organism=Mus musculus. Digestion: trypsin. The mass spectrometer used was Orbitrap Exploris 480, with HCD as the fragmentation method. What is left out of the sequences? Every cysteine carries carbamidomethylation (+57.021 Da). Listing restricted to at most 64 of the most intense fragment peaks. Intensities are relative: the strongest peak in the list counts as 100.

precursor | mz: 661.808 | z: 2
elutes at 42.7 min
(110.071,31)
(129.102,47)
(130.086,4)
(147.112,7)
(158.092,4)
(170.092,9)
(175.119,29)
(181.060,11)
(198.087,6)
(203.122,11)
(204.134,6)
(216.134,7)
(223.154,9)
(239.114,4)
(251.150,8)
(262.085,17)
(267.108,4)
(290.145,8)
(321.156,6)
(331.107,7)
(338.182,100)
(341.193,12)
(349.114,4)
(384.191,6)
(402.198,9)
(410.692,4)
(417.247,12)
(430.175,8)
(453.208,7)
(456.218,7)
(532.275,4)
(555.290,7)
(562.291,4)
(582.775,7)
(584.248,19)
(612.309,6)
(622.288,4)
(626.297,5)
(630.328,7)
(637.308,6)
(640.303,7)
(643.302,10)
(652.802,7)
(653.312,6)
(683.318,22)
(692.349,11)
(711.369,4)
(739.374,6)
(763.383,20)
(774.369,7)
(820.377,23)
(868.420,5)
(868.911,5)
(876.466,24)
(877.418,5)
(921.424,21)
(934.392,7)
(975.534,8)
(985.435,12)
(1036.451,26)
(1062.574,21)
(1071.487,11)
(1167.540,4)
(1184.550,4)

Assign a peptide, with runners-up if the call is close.
ASKDTHVMDYR
Confidence: near certain

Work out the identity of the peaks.
y1+ (175.119), y2+ (338.182), y3+ (453.208), y4+ (584.248), y5+ (683.318), y6+ (820.377), y6++ (410.692), y7+ (921.424), y8+ (1036.451), y9++ (582.775), y10++ (626.297), b4+ (402.198), b6+ (640.303), b7+ (739.374), b9+ (985.435), y1-NH3+ (158.092), y2-NH3+ (321.156), b4-H2O+ (384.191), b6-H2O+ (622.288), a6+ (612.309), precursor-H2O++ (652.802), int SK (216.134), int TH (239.114), immonium H (110.071)

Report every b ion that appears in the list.
b4, b6, b7 and b9.

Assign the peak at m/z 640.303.
The ion b6+ accounts for m/z 640.303: the first 6 residues (ASKDTH), charge 1+.

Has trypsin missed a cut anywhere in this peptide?
Missed cleavages: 1; C-terminal to K3.